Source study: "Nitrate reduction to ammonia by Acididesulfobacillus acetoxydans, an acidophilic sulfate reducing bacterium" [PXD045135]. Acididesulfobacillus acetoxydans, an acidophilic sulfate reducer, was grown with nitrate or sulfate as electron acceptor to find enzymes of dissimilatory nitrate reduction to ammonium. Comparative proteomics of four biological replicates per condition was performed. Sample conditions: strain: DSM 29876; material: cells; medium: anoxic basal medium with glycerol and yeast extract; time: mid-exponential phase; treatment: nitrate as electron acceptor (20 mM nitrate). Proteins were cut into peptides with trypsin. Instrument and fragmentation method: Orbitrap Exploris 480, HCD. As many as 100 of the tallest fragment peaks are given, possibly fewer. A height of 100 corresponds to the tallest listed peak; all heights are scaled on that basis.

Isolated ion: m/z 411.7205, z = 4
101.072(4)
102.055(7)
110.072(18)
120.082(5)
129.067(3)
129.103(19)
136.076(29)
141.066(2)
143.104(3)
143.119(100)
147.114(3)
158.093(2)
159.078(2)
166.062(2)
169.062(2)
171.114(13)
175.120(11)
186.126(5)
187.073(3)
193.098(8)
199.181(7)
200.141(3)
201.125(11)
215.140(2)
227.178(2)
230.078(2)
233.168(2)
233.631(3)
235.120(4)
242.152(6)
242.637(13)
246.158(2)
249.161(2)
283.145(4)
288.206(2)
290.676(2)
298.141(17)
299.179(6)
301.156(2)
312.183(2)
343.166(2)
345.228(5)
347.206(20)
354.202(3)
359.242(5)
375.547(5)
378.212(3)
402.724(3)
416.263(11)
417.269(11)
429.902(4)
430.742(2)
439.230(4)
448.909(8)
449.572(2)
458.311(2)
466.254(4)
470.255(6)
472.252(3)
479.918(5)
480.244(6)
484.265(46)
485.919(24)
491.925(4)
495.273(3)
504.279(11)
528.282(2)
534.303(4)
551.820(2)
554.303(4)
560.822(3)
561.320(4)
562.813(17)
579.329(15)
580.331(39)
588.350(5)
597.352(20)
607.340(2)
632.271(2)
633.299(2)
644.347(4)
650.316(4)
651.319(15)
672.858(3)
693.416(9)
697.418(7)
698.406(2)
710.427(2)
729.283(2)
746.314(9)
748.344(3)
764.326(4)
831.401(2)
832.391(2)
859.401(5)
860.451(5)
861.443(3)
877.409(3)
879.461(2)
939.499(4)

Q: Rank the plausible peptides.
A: GIEGYGKDNILHTAR (0.99)

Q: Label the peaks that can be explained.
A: 102.055 -> E immonium, 110.072 -> H immonium, 136.076 -> Y immonium, 143.119 -> a2, 158.093 -> y1-NH3, 159.078 -> int(EG-CO), 169.062 -> int(EG-H2O), 171.114 -> b2, 175.120 -> y1, 186.126 -> int(GK), 187.073 -> int(EG), 199.181 -> int(IL-CO), 227.178 -> int(IL), 230.078 -> int(DN), 233.631 -> y4-H2O(2+), 242.637 -> y4(2+), 246.158 -> y2, 299.179 -> y5(2+), 347.206 -> y3, 375.547 -> y10(3+), 429.902 -> y11(3+), 448.909 -> y12(3+), 466.254 -> y4-H2O, 470.255 -> y8(2+), 484.265 -> y4, 491.925 -> y13(3+), 534.303 -> y9(2+), 554.303 -> y10-NH3(2+), 562.813 -> y10(2+), 580.331 -> y5-NH3, 597.352 -> y5, 644.347 -> y11(2+), 672.858 -> y12(2+), 693.416 -> y6-NH3, 710.427 -> y6, 939.499 -> y8
Apparently also in the isolation window: GAIYAGIR/2 at m/z 410.74, with 129.067 -> b2, 242.152 -> b3, 288.206 -> y2, 345.228 -> y3, 416.263 -> y4, 579.329 -> y5